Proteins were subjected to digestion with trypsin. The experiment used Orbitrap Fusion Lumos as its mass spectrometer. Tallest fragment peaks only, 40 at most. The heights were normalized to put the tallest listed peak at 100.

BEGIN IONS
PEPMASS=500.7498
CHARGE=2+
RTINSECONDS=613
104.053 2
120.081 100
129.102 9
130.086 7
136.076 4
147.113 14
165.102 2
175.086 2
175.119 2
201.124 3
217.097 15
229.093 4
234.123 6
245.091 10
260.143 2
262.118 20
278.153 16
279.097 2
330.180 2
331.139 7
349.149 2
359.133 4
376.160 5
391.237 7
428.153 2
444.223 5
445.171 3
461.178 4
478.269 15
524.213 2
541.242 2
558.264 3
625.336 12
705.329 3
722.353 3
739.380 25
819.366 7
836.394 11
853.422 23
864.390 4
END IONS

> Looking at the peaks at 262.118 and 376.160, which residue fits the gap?
The separation is 114.042, consistent with asparagine (N) at residue mass 114.043.

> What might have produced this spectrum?
FNNFSLMK
Match confidence: high, 99%

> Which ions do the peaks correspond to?
- imm(M), 104.053
- imm(F), 120.081
- y1-H2O+, 129.102
- y1-NH3+, 130.086
- y1+, 147.113
- int. SL, 201.124
- int. NN, 229.093
- a2+, 234.123
- b2-NH3+, 245.091
- y2-H2O+, 260.143
- b2+, 262.118
- y2+, 278.153
- int. NFS-H2O, 331.139
- int. NFS, 349.149
- b3-NH3+, 359.133
- b3+, 376.160
- y3+, 391.237
- y4+, 478.269
- y5+, 625.336
- b6-H2O+, 705.329
- y6-NH3+, 722.353
- y6+, 739.380
- y7-NH3+, 836.394
- y7+, 853.422

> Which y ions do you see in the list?
y1, y2, y3, y4, y5, y6 and y7.

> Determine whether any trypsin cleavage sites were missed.
Missed cleavages: none.